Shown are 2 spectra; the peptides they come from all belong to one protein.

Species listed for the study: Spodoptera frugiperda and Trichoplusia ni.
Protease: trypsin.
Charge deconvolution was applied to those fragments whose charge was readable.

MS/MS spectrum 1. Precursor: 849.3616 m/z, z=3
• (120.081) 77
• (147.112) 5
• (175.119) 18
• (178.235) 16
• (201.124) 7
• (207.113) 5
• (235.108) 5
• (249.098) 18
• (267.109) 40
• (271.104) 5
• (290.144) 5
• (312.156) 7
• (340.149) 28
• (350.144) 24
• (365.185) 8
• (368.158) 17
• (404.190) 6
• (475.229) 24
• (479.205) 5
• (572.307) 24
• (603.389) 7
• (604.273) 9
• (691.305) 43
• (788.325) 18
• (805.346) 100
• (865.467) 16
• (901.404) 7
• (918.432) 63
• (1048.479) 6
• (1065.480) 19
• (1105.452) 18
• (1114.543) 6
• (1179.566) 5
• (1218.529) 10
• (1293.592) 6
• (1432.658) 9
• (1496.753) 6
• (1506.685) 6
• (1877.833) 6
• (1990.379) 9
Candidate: [Gln->pyro-Glu]-QEVFSDSFTNDNNFLNSEANDR [high]
Annotated peaks:
* 805.346 = y7
* 120.081 = imm. F
* 918.432 = y8
* 691.305 = y6
* 340.149 = b3
* 475.229 = y4
* 1065.480 = y9
* 175.119 = y1
* 788.325 = y7-NH3
* 604.273 = y5
* 901.404 = y8-NH3
* 312.156 = a3
* 404.190 = y3
* 1048.479 = y9-NH3
* 1293.592 = y11
* 235.108 = FS internal
* 290.144 = y2
* 207.113 = FS-CO internal

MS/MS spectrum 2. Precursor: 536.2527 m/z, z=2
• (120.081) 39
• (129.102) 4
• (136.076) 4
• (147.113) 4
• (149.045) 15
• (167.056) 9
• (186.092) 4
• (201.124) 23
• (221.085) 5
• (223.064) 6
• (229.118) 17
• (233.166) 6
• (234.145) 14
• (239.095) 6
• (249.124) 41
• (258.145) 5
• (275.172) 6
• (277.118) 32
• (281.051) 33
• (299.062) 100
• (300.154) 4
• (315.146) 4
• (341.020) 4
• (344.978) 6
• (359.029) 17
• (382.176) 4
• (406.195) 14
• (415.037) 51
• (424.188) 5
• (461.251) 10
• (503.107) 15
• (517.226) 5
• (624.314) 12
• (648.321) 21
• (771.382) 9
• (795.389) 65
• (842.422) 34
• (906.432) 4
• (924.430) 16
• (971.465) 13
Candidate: FEFLEGDSK [high]
Annotated peaks:
* 795.389 = y7
* 249.124 = a2
* 120.081 = imm. F
* 277.118 = b2
* 648.321 = y6
* 924.430 = y8
* 234.145 = y2
* 406.195 = y4
* 517.226 = y5-H2O
* 424.188 = b3
* 300.154 = LEG internal
* 147.113 = y1
* 129.102 = y1-H2O

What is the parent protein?
Eukaryotic translation initiation factor 4 gamma 3 isoform X1 (LOC113495640, A0A7E5VPR5, Trichoplusia ni).